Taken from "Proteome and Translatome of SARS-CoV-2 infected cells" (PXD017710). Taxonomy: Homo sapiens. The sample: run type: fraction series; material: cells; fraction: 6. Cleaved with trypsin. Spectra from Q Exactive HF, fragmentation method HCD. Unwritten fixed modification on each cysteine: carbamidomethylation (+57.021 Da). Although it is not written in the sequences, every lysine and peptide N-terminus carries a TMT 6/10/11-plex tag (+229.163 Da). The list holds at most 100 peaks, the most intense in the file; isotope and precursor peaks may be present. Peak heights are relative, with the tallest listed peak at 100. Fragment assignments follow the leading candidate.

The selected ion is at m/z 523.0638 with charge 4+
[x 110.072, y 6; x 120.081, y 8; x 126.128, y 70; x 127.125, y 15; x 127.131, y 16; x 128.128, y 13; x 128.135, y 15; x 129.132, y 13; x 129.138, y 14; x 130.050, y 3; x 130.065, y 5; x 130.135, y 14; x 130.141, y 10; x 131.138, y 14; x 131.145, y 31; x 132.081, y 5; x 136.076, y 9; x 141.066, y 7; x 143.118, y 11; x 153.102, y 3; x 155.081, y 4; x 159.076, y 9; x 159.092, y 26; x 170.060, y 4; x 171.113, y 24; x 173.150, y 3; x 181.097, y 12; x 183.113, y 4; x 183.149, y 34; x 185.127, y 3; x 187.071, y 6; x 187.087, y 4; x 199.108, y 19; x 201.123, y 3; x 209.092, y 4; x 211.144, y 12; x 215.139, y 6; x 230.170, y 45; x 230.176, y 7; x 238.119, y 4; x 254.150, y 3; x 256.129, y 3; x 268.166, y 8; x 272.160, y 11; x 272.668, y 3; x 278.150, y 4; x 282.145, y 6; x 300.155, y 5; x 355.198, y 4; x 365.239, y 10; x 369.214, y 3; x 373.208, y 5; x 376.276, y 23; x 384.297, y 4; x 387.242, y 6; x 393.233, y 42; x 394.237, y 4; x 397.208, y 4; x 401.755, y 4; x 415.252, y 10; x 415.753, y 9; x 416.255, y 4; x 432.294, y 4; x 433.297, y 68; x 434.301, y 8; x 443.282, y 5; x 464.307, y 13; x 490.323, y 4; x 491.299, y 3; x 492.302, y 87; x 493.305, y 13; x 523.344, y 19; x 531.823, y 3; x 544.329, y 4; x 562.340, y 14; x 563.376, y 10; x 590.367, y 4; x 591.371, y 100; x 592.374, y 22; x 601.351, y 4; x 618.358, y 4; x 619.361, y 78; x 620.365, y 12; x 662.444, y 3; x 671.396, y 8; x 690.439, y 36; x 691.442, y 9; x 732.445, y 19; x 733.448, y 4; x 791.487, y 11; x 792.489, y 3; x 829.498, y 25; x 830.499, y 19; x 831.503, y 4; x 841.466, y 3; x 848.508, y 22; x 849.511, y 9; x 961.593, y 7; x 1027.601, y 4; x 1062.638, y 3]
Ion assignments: 376.276 -> y1, 433.297 -> y2, 562.340 -> y3, 619.361 -> y4, 732.445 -> y5, 829.498 -> y6, 415.252 -> y6^2+, 1027.601 -> y8, 393.233 -> b1, 492.302 -> b2, 591.371 -> b3, 690.439 -> b4, 791.487 -> b5, 848.508 -> b6, 961.593 -> b7, 1062.638 -> b8, 544.329 -> y3-H2O, 272.668 -> y3-H2O^2+, 601.351 -> y4-H2O, 365.239 -> a1, 464.307 -> a2, 563.376 -> a3, 662.444 -> a4, 141.066 -> int. TG-H2O, 143.118 -> int. GI-CO, 159.076 -> int. TG, 171.113 -> int. GI, 181.097 -> int. TP-H2O, 183.113 -> int. VT-H2O, 183.149 -> int. PL-CO, 187.071 -> int. GE, 199.108 -> int. TP, 201.123 -> int. VT, 211.144 -> int. PL, 215.139 -> int. IT, 254.150 -> int. TGI-H2O, 268.166 -> int. PLG, 272.160 -> int. TGI, 282.145 -> int. TPT-H2O, 300.155 -> int. TPT, 369.214 -> int. GITP, 373.208 -> int. TGIT, 397.208 -> int. TPTP, 136.076 -> Imm-Y, 230.170 -> intact tag, 126.128 -> reporter ion, 127.125 -> reporter ion, 127.131 -> reporter ion, 128.128 -> reporter ion, 128.135 -> reporter ion, 129.132 -> reporter ion, 129.138 -> reporter ion, 130.135 -> reporter ion, 130.141 -> reporter ion, 131.138 -> reporter ion, 131.145 -> reporter ion, 394.237 -> b1 iso1, 415.753 -> y6^2+ iso1, 416.255 -> y6^2+ iso2, 434.301 -> y2 iso1, 493.305 -> b2 iso1, 592.374 -> b3 iso1, 620.365 -> y4 iso1, 691.442 -> b4 iso1, 733.448 -> y5 iso1, 792.489 -> b5 iso1, 830.499 -> y6 iso1, 831.503 -> y6 iso2, 849.511 -> b6 iso1
Candidate sequences:
1. YVVVTGITPTPLGEGK (confident, 99%)
Formula: C91[13C]8H163N19[15N]2O27
Monoisotopic mass: 2088.2236 Da
Mass error: +1.2 ppm
Matched intensity: 87%
Bonds covered: 14 of 15
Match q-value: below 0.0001
Source protein: C-1-tetrahydrofolate synthase, cytoplasmic (MTHFD1, P11586)
Observed mass: 2088.226 Da
Order taken from the database: P9-T10